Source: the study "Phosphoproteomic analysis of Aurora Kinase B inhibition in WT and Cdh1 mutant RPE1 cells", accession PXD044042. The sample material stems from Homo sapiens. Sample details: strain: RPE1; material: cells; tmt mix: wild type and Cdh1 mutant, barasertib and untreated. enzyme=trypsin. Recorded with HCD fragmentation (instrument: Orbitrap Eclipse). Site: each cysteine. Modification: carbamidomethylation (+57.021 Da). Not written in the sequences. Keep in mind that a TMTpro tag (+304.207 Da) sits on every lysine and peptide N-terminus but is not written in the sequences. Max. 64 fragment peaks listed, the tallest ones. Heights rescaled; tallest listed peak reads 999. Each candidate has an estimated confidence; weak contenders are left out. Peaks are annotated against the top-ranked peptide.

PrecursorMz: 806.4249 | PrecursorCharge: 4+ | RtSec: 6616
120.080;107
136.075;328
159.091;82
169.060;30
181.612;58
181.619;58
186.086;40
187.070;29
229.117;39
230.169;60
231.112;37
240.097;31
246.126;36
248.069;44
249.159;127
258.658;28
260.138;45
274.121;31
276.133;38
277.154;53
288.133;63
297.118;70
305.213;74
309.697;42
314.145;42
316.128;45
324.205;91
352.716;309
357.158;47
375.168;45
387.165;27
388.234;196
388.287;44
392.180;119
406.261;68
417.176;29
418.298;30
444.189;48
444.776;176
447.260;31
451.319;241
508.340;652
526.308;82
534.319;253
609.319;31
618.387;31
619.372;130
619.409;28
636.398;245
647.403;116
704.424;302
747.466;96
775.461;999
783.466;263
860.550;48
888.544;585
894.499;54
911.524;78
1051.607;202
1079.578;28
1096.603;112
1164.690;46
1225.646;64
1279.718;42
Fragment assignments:
ion	m/z
b5	775.46
y2	508.34
b6	888.54
imm Y	136.08
b4	704.42
y4	783.47
b2	534.32
y3	636.40
y1	451.32
b7	1051.61
y3-NH3	619.37
internal IY-CO	249.16
internal YID	392.18
b3	647.40
y7	1096.60
imm F	120.08
a5	747.47
imm W	159.09
y5	911.52
cleaved tag	305.21
b1	406.26
y8	1225.65
internal TW	288.13
y5-NH3	894.50
internal IY	277.15
a6	860.55
internal CLT-H2O	357.16
b8	1164.69
internal WE	316.13
internal TW-CO	260.14
internal CLT	375.17
internal SC	248.07
b9	1279.72
internal GQQ	314.15
internal GQ	186.09
internal ID	229.12
internal QF	276.13
internal CL-CO	246.13
internal CL	274.12
y3-H2O	618.39
internal DA	187.07
internal TWE	417.18
y7-NH3	1079.58
a3	619.41
Sequence: TQLGAIYIDASCLTWEGQQFQGK
ID confidence: 99%
PTMs: only the fixed ones; Molecular formula: C132[13C]14H226N32[15N]4O43S; Calculated monoisotopic mass: 3221.6676 Da; Explained intensity: 81%; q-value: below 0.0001; Organism: Homo sapiens; Precursor neutral mass: 3221.670 Da; Residues whose order the peaks leave open: A10-W15, G17-Q18